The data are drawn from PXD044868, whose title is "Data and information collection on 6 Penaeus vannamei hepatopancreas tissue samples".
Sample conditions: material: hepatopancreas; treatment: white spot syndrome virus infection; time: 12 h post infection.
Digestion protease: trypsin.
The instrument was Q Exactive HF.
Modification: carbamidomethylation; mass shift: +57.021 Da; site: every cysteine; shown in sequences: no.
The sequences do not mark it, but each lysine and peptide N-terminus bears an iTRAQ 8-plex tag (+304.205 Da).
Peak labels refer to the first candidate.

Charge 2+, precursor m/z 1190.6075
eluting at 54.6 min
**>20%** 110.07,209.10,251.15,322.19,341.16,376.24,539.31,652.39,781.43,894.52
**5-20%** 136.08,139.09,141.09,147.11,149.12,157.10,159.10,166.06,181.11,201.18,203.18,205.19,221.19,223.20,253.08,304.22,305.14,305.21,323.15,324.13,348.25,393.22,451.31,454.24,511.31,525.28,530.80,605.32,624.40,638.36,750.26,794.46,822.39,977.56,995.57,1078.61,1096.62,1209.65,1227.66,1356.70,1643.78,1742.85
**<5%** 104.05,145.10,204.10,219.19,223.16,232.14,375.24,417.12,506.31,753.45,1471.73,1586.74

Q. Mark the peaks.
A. y2 +AN (204.10) | y3 +H (341.16) | y4 +I (454.24) | y5 +A (525.28) | y6 +L (638.36) | y8 +GV (794.46) | b1 +A (376.24) | b2 +Y (539.31) | b3 +I (652.39) | b4 +E (781.43) | b5 +I (894.52) | b6 +T (995.57) | b7 +T (1096.62) | b8 +M (1227.66) | b9 +E (1356.70) | b10 +D (1471.73) | b11 +D (1586.74) | b12 +G (1643.78) | b13 +V (1742.85) | y3-H2O (323.15) | y3-NH3 (324.13) | b6-H2O (977.56) | b7-H2O (1078.61) | b8-H2O (1209.65) | a1 (348.25) | a2 (511.31) | a3 (624.40) | a4 (753.45) | GV internal (157.10) | HA-CO internal (181.11) | HA internal (209.10) | IH-CO internal (223.16) | IH internal (251.15) | AIH internal (322.19) | AIHA internal (393.22) | EDDG internal (417.12) | imm(M) (104.05) | imm(H) (110.07) | imm(Y) (136.08)

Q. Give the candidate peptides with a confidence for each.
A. AYIEITTMEDDGVLAIHAN - 0.99